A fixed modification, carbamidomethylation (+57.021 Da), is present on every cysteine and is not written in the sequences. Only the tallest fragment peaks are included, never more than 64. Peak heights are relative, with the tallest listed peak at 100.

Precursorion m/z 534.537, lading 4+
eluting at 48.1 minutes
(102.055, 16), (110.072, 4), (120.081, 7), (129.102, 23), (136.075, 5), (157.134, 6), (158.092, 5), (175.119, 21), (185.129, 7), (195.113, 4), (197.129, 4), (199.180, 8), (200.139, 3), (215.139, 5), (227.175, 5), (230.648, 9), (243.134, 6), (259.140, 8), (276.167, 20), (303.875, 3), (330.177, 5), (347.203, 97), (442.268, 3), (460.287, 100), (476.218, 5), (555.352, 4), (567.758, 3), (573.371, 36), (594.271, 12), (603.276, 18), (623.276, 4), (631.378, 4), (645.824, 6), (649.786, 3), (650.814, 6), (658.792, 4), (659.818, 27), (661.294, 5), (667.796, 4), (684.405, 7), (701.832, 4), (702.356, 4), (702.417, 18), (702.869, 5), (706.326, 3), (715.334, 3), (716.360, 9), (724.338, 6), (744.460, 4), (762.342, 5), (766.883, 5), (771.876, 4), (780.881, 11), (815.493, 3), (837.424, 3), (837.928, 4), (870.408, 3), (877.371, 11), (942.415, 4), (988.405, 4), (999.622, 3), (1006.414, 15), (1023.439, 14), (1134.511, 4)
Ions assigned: 175.119 y1 +R | 276.167 y2 +T | 347.203 y3 +A | 460.287 y4 +L | 230.648 y4++ | 573.371 y5 +I | 702.417 y6 +E | 815.493 y7 +I | 999.622 y9 +AL | 200.139 b2 +KA | 476.218 b4 +M[+15.9949]E | 661.294 b7 +GAG | 762.342 b8 +T | 877.371 b9 +D | 1006.414 b10 +E | 1134.511 b11 +K | 567.758 b11++ | 603.276 b12++ +A | 659.818 b13++ +L | 716.360 b14++ +I | 780.881 b15++ +E | 837.424 b16++ +I | 158.092 y1-NH3 | 259.140 y2-NH3 | 330.177 y3-NH3 | 684.405 y6-H2O | 942.415 b10-CH4SO | 988.405 b10-H2O | 594.271 b12-H2O++ | 650.814 b13-H2O++ | 771.876 b15-H2O++ | 157.134 internal-AL-CO | 185.129 internal-AL | 199.180 internal-LI-CO | 215.139 internal-IE-CO | 227.175 internal-LI | 243.134 internal-IE | 442.268 internal-EKAL | 102.055 imm. E | 837.928 b16++ isotope
Candidates, best first:
1) KAM[+15.9949]EGAGTDEKALIEILATR isolated at M+2 (prob. 0.99)
Mods: oxidation on M3 | Elemental formula: C90H157N25O32S | Monoisotopic mass: 2132.1147 Da | Intensity explained: 81% | Bond coverage: 15 of 19 | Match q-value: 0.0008 | Protein match: Annexin A6 (ANXA6, P08133) | Taxon: Homo sapiens | Measured neutral mass: 2134.119 Da (M+2 peak)

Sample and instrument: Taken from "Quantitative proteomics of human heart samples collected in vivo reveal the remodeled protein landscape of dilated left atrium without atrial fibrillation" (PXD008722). The specimen is from Homo sapiens. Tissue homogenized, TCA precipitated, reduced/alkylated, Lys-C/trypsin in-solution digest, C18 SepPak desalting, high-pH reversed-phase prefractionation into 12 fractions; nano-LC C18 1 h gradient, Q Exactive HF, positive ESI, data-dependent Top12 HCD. Experimental condition: material: right atrium biopsy; clinical group: mitral valve regurgitation; fraction: 7. The digestion used trypsin. Fragment ions were generated by HCD.